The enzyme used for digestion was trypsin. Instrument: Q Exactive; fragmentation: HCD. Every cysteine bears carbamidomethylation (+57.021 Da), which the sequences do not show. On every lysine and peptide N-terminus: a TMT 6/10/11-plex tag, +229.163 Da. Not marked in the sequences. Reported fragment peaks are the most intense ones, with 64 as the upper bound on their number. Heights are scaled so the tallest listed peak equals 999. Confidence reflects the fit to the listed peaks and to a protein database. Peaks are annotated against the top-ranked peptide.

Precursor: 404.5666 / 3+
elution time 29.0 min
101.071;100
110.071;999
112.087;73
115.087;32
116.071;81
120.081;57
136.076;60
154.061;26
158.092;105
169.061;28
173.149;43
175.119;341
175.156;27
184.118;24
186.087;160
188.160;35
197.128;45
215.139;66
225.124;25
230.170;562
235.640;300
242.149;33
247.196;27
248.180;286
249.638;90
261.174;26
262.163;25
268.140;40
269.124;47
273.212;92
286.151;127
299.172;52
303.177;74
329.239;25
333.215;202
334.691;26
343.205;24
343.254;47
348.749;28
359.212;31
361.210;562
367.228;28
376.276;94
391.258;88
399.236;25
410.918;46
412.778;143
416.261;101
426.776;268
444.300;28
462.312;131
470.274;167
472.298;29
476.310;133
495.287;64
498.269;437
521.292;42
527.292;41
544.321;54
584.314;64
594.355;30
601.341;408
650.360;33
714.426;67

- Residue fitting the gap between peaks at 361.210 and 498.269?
  Peak-to-peak difference 137.059; matches histidine (H), residue mass 137.059.

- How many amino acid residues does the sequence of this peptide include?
  It contains 8 residues.

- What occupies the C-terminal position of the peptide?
  Arginine, symbol R.

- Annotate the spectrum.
  110.071 is imm. H, 230.170 is tag ion, 361.210 is b1, 498.269 is b2, 601.341 is y5, 175.119 is y1, 333.215 is a1, 470.274 is a2, 186.087 is int(GQ), 286.151 is y2-NH3, 158.092 is y1-NH3, 416.261 is y3, 101.071 is imm. Q, 249.638 is b2^2, 303.177 is y2, 112.087 is imm. R-NH3, 714.426 is y6, 584.314 is y5-NH3, 544.321 is y4, 299.172 is int(LGQ), 527.292 is y4-NH3, 242.149 is int(QI), 650.360 is b4-H2O, 334.691 is b4^2, 399.236 is y3-NH3

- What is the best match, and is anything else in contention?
  MHLGQIQR
Estimated confidence: 0.99
Could also be: -

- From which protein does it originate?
  Eukaryotic translation initiation factor 3 subunit A (EIF3A, I3JVW0), residues 203 to 210.

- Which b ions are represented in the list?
  b1, b2 and b4.

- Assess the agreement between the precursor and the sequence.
  Compared with the calculated m/z (404.5675), the error amounts to -2.3 ppm.

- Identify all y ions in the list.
  y1, y2, y3, y4, y5 and y6.